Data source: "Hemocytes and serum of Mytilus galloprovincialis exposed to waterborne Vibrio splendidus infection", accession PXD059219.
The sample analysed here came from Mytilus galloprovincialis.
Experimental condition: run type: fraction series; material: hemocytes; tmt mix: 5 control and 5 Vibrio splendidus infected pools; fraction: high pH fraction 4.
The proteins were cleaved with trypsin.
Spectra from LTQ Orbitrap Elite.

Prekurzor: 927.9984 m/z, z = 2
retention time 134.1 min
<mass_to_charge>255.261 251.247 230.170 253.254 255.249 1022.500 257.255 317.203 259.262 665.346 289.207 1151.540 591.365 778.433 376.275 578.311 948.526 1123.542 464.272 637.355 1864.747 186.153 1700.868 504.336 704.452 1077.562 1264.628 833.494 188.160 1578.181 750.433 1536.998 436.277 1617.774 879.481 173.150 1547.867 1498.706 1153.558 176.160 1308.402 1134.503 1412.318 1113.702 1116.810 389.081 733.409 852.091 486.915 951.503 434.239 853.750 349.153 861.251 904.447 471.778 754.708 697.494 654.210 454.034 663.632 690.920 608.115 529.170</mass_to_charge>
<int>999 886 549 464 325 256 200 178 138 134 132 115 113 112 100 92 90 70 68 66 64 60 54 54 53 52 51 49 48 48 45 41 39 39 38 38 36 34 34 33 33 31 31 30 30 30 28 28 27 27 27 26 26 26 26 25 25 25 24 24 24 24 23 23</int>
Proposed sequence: (tmt)-SFNSLEDELSQK(tmt) [99%]
Elemental formula: C75[13C]8H133N17[15N]2O28 | Explained intensity: 37% | Protein: F-actin-capping protein subunit beta (MGAL_10B051770, A0A8B6EAL5) | Position in protein: 245-256 | Measured neutral mass: 1853.982 Da | Stretches of unproven order: none
Annotated peaks: y1 (376.28), y2 (504.34), y3 (591.37), y4 (704.45), y5 (833.49), y6 (948.53), y7 (1077.56), b1 (317.20), b2 (464.27), b3 (578.31), b4 (665.35), b5 (778.43), b7 (1022.50), b8 (1151.54), b9 (1264.63), a1 (289.21), a2 (436.28), a4 (637.36), a5 (750.43), a8 (1123.54), int. FNS (349.15), intact tag (230.17)